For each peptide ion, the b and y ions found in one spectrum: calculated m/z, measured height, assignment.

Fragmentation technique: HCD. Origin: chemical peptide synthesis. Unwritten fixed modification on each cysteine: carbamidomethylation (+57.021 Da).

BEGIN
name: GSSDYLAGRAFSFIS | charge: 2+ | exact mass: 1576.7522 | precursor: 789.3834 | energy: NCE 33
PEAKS
106.050 : 2 (y1)
145.061 : 15 (b2)
219.134 : 48 (y2)
347.120 : 21 (b4)
366.202 : 3 (y3)
453.234 : 3 (y4)
489.736 : 5 (b10^2)
510.183 : 18 (b5)
563.270 : 3 (b11^2)
600.303 : 3 (y5)
606.786 : 3 (b12^2)
623.267 : 11 (b6)
694.304 : 5 (b7)
827.441 : 5 (y7)
884.462 : 65 (y8)
907.427 : 19 (b9)
955.500 : 100 (y9)
978.464 : 20 (b10)
1068.584 : 61 (y10)
1125.532 : 29 (b11)
1212.564 : 45 (b12)
1231.647 : 18 (y11)
1346.674 : 8 (y12)
1359.633 : 88 (b13)
1433.706 : 3 (y13)
END

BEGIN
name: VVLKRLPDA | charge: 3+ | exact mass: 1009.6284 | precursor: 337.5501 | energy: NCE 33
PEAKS
199.144 : 9 (b2)
205.082 : 5 (y2)
298.716 : 2 (b5^2)
302.135 : 20 (y3)
350.211 : 13 (y6^2)
406.753 : 39 (y7^2)
415.219 : 5 (y4)
456.287 : 14 (y8^2)
571.320 : 34 (y5)
699.415 : 100 (y6)
812.499 : 37 (y7)
END

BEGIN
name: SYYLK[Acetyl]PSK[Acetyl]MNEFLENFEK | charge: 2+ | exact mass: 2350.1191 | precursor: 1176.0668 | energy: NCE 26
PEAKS
251.103 : 5 (b2)
414.166 : 30 (b3)
423.224 : 2 (y3)
527.250 : 21 (b4)
537.267 : 5 (y4)
666.309 : 2 (y5)
697.356 : 21 (b5)
779.393 : 2 (y6)
827.893 : 17 (y13^2)
912.945 : 23 (y14^2)
926.462 : 2 (y7)
1051.019 : 3 (y16^2)
1169.547 : 2 (y9)
1300.588 : 8 (y10)
1654.778 : 100 (y13)
1824.884 : 6 (y14)
END

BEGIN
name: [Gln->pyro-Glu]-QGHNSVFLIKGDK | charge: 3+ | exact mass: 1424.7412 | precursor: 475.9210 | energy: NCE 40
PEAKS
147.113 : 31 (y1)
224.132 : 2 (y4^2)
262.140 : 24 (y2)
280.674 : 3 (y5^2)
306.120 : 34 (b3)
319.161 : 100 (y3)
337.216 : 4 (y6^2)
410.750 : 3 (y7^2)
420.163 : 59 (b4)
447.256 : 66 (y4)
507.195 : 81 (b5)
560.340 : 39 (y5)
606.263 : 48 (b6)
673.424 : 24 (y6)
753.331 : 27 (b7)
820.493 : 11 (y7)
866.416 : 4 (b8)
END

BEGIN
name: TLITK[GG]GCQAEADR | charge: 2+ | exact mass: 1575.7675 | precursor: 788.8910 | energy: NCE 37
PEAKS
175.119 : 23 (y1)
215.139 : 44 (b2)
290.146 : 3 (y2)
328.223 : 6 (b3)
361.183 : 15 (y3)
429.271 : 2 (b4)
490.226 : 7 (y4)
561.263 : 13 (y5)
574.759 : 6 (y9^2)
625.283 : 6 (y10^2)
689.321 : 9 (y6)
849.352 : 17 (y7)
906.373 : 100 (y8)
1148.511 : 23 (y9)
1249.559 : 44 (y10)
1362.643 : 13 (y11)
END